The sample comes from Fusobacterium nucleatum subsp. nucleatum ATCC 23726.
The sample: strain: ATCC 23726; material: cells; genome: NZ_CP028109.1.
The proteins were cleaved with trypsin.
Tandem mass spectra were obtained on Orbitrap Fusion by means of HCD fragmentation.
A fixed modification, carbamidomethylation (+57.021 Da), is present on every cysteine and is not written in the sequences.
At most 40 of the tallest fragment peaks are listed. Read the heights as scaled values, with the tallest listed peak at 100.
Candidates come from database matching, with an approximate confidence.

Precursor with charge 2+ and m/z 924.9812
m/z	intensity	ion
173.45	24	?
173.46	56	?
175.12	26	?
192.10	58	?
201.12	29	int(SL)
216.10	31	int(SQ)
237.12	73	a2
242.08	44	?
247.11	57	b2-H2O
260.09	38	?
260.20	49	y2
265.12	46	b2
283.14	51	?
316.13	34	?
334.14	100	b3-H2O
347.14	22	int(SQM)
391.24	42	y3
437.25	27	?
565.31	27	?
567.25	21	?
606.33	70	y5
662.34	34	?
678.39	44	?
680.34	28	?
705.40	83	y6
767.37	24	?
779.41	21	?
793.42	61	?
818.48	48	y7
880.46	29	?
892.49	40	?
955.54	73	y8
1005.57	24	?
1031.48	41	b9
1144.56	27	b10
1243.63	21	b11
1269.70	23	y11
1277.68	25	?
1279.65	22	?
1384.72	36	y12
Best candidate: YTSLDSNLHIVSQMLK
How sure: 0.99
Other candidates: nothing close
Theoretical neutral mass: 1847.9451 Da
Precursor mass error: +1.5 ppm
Matched intensity: 53%
Bonds covered: 9 of 15
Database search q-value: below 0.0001
Protein: N-acetyl sugar amidotransferase (HMPREF0397_1941, D5RFF6)
Taxon: Fusobacterium nucleatum
Precursor neutral mass: 1847.948 Da
Order not shown by the fragments: Y1-T2, S3-L4, S6-L8, S12-Q13, L15-K16
Probably mixed in: FYEENCLVDQIYVR (2+, m/z 924.44): y1 175.12, y3 437.25, y5 678.39, y6 793.42, y7 892.49, y8 1005.57, y10 1279.65